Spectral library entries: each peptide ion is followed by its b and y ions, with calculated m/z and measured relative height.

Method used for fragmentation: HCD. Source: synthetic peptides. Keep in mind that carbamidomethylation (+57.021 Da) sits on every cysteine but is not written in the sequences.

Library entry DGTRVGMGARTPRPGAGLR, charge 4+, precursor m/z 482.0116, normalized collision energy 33
586.294 = 33 [b6]
584.309 = 57 [b18+++]
570.336 = 96 [y6]
551.775 = 16 [b11++]
551.314 = 10 [y16+++]
546.615 = 39 [b17+++]
501.251 = 12 [b10++]
499.281 = 100 [y15+++]
473.283 = 49 [y5]
466.258 = 79 [y14+++]
462.772 = 52 [y9++]
452.570 = 80 [b13+++]
430.204 = 13 [b4]
416.262 = 12 [y4]
412.248 = 56 [y8++]
345.224 = 24 [y3]
285.672 = 46 [y6++]
175.119 = 100 [y1]
173.056 = 9 [b2]

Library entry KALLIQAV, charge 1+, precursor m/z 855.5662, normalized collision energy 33
738.487 = 21 [b7]
667.450 = 24 [b6]
543.350 = 1 [y5]
539.392 = 77 [b5]
430.266 = 3 [y4]
426.307 = 100 [b4]
317.182 = 10 [y3]
313.223 = 42 [b3]
200.139 = 8 [b2]
118.086 = 8 [y1]

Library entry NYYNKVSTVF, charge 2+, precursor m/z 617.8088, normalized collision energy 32
1069.531 = 3 [b9]
970.463 = 26 [b8]
957.504 = 25 [y8]
869.415 = 15 [b7]
794.441 = 15 [y7]
782.383 = 36 [b6]
683.315 = 12 [b5]
680.398 = 10 [y6]
555.220 = 14 [b4]
453.234 = 2 [y4]
441.177 = 36 [b3]
391.695 = 3 [b6++]
278.114 = 53 [b2]
265.155 = 26 [y2]
166.086 = 100 [y1]

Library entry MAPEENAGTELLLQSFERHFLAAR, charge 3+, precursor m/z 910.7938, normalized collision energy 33
1264.648 = 35 [y22++]
1216.122 = 34 [y21++]
1207.594 = 16 [b21++]
1151.601 = 63 [y20++]
1087.079 = 59 [y19++]
1030.058 = 41 [y18++]
994.539 = 100 [y17++]
966.029 = 26 [y16++]
915.505 = 20 [y15++]
870.506 = 9 [y7]
850.983 = 25 [y14++]
737.899 = 8 [y12++]
714.405 = 9 [y6]
681.357 = 11 [y11++]
203.085 = 10 [b2]
175.119 = 27 [y1]

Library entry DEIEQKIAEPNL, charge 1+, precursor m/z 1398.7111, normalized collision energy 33
1267.616 = 2 [b11]
1153.573 = 1 [b10]
1056.521 = 54 [b9]
1041.557 = 3 [y9]
927.478 = 51 [b8]
912.515 = 5 [y8]
856.441 = 100 [b7]
784.456 = 17 [y7]
743.357 = 22 [b6]
656.361 = 1 [y6]
615.262 = 40 [b5]
487.203 = 63 [b4]
472.240 = 1 [y4]
358.161 = 63 [b3]
343.198 = 15 [y3]
246.145 = 3 [y2]
245.077 = 54 [b2]

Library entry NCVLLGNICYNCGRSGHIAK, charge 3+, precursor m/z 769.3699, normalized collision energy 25
1422.636 = 2 [y12]
1262.606 = 1 [y11]
1099.542 = 1 [y10]
1016.514 = 51 [y18++]
966.980 = 89 [y17++]
910.438 = 71 [y16++]
853.896 = 100 [y15++]
825.385 = 13 [y14++]
768.364 = 6 [y13++]
711.822 = 8 [y12++]
657.339 = 1 [b6]
631.807 = 2 [y11++]
600.317 = 6 [b5]
550.275 = 1 [y10++]
487.233 = 21 [b4]
374.149 = 43 [b3]
331.234 = 2 [y3]
275.081 = 45 [b2]
218.150 = 2 [y2]